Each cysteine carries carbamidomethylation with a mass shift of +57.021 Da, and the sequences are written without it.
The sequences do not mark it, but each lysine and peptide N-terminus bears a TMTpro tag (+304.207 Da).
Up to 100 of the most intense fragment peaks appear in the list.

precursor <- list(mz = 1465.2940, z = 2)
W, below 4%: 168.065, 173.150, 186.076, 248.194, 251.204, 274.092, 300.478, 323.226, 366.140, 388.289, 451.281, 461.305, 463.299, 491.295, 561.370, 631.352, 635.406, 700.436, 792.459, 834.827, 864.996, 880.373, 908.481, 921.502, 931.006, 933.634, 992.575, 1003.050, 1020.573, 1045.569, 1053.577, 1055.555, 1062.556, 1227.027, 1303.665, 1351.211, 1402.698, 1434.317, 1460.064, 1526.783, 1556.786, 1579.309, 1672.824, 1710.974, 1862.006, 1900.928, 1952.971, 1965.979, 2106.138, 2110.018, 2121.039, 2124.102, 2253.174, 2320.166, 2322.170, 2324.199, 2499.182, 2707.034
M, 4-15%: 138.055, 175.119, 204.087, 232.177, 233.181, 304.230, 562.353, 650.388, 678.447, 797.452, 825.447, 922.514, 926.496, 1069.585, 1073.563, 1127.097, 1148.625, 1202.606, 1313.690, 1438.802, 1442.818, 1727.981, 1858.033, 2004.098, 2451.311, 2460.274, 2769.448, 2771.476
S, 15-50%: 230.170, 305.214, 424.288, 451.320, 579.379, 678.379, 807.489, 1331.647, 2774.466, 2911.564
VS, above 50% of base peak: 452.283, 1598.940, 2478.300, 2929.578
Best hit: FPEFTFEEPKFDEVQK (firm, 99%)
Calculated mass: 2928.5731 Da | Error: +0.1 ppm | Matched intensity: 68% | Backbone bonds with an ion: 13 of 15 | Protein: ATP synthase-coupling factor 6, mitochondrial (ATP5PF, A0A9F2QYF5) | Position in protein: 92-107 | Protein's organism: Python bivittatus | Order taken from the database: P2-E3, P9-K10
Peak assignments:
mz,ion
451.32,y1
579.38,y2
678.45,y3
807.49,y4
922.51,y5
1069.59,y6
1598.94,y8
1727.98,y9
2004.10,y11
2478.30,y15
452.28,b1
678.38,b3
825.45,b4
926.50,b5
1073.56,b6
1202.61,b7
1331.65,b8
931.01,b10++
561.37,y2-H2O
562.35,y2-NH3
2460.27,y15-H2O
908.48,b5-H2O
1055.56,b6-H2O
424.29,a1
650.39,a3
797.45,a4
1045.57,a6
1303.67,a8
2929.58,prec
792.46,internal-PKFD
921.50,internal-PKFDE
1020.57,internal-PKFDEV
305.21,intact tag

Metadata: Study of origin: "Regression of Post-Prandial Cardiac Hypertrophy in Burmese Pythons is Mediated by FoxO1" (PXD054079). Source species: Python bivittatus. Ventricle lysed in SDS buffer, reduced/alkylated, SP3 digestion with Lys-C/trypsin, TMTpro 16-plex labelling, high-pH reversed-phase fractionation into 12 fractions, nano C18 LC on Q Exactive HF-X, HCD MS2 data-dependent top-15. The sample: material: heart ventricle tissue; mixed: pooled feeding timepoints (TMT multiplex). Proteolytic enzyme: trypsin. Acquired on Q Exactive HF-X. Fragments with a clear isotope pattern were recalculated as singly charged ions.